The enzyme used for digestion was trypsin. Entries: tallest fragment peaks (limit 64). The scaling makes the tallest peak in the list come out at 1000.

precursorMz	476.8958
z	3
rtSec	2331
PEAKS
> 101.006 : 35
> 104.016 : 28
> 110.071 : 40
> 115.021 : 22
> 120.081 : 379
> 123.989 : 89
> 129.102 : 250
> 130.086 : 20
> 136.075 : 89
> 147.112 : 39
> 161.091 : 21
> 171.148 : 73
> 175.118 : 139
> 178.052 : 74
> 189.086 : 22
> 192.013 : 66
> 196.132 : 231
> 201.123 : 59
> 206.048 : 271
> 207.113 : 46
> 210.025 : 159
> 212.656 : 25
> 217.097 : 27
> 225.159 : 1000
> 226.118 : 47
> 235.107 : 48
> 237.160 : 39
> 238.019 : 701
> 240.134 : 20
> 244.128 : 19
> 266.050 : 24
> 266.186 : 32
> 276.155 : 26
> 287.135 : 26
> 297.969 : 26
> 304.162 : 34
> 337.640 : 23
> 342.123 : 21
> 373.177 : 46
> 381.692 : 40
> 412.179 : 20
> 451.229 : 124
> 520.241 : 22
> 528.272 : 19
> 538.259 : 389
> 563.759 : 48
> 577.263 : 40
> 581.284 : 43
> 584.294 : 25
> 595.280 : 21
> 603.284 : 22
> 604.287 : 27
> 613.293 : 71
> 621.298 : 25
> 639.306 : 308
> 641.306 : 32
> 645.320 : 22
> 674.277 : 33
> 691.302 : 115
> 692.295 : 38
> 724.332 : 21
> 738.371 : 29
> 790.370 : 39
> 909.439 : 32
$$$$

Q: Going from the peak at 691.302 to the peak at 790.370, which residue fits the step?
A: Delta = 99.068; match: valine (V) (residue mass 99.068).

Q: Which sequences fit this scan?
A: FDKEGNVTSFER
How sure: firm, 99%

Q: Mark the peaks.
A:
immonium F	120.081
y1+	175.118
y3++	226.118
a2+	235.107
y2-NH3+	287.135
y2+	304.162
b6-NH3++	337.640
internal DKE	373.177
y3+	451.229
b4+	520.241
y4+	538.259
b5+	577.263
y5-H2O+	621.298
y5+	639.306
y11++	641.306
b6-NH3+	674.277
b6+	691.302
b6+ isotope	692.295
y6+	738.371
b7+	790.370
y8+	909.439

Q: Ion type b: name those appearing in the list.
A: b4, b5, b6 and b7.

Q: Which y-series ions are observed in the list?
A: y1, y2, y3, y4, y5, y6, y8 and y11.